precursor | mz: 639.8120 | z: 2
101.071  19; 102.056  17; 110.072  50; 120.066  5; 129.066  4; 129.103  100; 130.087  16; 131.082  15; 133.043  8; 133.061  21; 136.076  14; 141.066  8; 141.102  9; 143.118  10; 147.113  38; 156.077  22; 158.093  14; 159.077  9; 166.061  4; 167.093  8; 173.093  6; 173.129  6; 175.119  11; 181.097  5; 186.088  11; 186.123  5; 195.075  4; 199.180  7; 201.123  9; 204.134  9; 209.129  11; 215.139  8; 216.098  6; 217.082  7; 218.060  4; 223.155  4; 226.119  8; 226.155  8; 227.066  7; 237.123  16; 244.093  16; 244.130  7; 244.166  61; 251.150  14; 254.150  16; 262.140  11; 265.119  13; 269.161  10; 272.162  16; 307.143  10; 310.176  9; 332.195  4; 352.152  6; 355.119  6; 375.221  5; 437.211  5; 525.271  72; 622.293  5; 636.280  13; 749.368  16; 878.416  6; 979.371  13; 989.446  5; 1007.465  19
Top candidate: (+57.02)-TIESATQQTDK
Assignment confidence: very likely
Elemental formula: C51H87N15O23
Share of listed intensity explained: 40%
Bond coverage: 5 of 10
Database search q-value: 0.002
Protein: Signal recognition particle subunit SRP72 (Srp72, F8VQC1)
Measured neutral mass: 1277.609 Da
Peak identities: 101.071 -> imm(Q), 102.056 -> imm(E), 129.103 -> y1-H2O, 130.087 -> y1-NH3, 131.082 -> a1, 147.113 -> y1, 159.077 -> b1, 244.130 -> y2-H2O, 244.166 -> a2, 254.150 -> b2-H2O, 262.140 -> y2, 272.162 -> b2, 878.416 -> y8, 989.446 -> y9-H2O, 1007.465 -> y9

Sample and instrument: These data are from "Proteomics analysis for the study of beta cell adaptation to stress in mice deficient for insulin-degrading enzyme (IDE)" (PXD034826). The sample was obtained from Mus musculus. Proteins were digested with trypsin. Which instrument? timsTOF. These are deconvoluted peaks, so an ion of higher charge, the precursor included, can appear at its 1+ m/z.